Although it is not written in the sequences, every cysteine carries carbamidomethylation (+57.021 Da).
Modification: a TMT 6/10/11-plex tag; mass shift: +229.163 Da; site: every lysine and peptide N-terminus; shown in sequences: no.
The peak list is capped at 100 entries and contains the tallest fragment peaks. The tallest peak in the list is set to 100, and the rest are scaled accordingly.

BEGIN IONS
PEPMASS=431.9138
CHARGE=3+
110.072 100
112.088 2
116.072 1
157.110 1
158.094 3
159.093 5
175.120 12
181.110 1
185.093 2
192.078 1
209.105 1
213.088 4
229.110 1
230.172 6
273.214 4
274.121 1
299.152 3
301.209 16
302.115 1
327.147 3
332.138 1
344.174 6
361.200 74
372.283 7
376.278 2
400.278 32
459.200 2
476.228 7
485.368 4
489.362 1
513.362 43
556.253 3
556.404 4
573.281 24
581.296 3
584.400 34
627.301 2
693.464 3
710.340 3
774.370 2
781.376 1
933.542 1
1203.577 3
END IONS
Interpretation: AVLAHPDWR
Chance of being right: 99%
Next best: none close
Formula: C57[13C]4H93N16[15N]O14
Mass error: +0.3 ppm
Intensity explained: 94%
Cleavages seen: 8 of 8
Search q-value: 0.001
Precursor neutral mass: 1292.720 Da
Peak assignments: H immonium at 110.072, R-NH3 immonium at 112.088, y1-H2O at 157.110, y1-NH3 at 158.094, W immonium at 159.093, y1 at 175.120, internal-AH-CO at 181.110, internal-PD-CO at 185.093, internal-AH at 209.105, internal-PD at 213.088, whole tag at 230.172, a1 at 273.214, internal-DW-CO at 274.121, b1 at 301.209, internal-DW at 302.115, y2-NH3 at 344.174, y2 at 361.200, a2 at 372.283, b2 at 400.278, y3-NH3 at 459.200, y3 at 476.228, a3 at 485.368, b3 at 513.362, y4-NH3 at 556.253, a4 at 556.404, y4 at 573.281, b4 at 584.400, y5 at 710.340, y6 at 781.376, b7 at 933.542

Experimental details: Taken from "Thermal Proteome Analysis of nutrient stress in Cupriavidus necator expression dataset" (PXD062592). Origin (species): Cupriavidus necator H16. Recorded for this sample: strain: H16; material: cells. Digestion protease: trypsin. Note that the instrument was Q Exactive. The software merged each recognised isotope cluster into one peak at charge 1.